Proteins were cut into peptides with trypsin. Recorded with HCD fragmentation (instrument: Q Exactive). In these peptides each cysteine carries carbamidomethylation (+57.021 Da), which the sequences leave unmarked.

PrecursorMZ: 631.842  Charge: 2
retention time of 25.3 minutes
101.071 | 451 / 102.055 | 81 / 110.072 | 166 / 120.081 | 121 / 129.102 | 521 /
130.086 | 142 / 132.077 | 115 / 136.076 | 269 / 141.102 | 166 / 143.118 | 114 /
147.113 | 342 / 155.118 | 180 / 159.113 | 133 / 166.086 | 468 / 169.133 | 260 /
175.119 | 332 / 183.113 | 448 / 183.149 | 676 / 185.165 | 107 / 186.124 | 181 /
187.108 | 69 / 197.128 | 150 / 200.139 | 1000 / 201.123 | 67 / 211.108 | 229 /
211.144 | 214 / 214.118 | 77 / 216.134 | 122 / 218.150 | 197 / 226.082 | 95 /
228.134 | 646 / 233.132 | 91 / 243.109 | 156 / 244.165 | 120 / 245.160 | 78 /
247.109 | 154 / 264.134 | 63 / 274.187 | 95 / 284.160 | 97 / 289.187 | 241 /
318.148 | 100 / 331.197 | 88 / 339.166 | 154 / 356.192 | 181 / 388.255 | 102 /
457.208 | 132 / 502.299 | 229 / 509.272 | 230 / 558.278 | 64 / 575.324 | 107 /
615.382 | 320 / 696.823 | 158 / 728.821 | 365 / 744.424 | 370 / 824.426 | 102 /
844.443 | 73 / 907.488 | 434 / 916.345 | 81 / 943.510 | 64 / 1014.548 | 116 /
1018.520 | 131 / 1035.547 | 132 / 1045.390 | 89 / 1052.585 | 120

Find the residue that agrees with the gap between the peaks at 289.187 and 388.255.
For a gap of 99.068, the match is valine (V), with residue mass 99.068.

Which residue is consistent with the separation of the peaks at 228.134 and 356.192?
Delta = 128.058; match: glutamine (Q) (residue mass 128.059).

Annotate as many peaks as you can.
200.14 a2, 228.13 b2, 129.10 y1-H2O, 101.07 Imm-Q, 907.49 y8, 744.42 y7, 147.11 y1, 615.38 y6, 136.08 Imm-Y, 289.19 y3, 509.27 y9-H2O^2, 211.11 b2-NH3, 502.30 y5, 218.15 y2, 356.19 b3, 186.12 int. NV-CO, 243.11 int. NQ, 339.17 b3-NH3, 130.09 y1-NH3, 1035.55 y9, 1018.52 y9-NH3, 388.26 y4, 102.06 Imm-E, 214.12 int. NV, 201.12 y2-NH3

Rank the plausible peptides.
#1 LNQYELNVAAK [secure]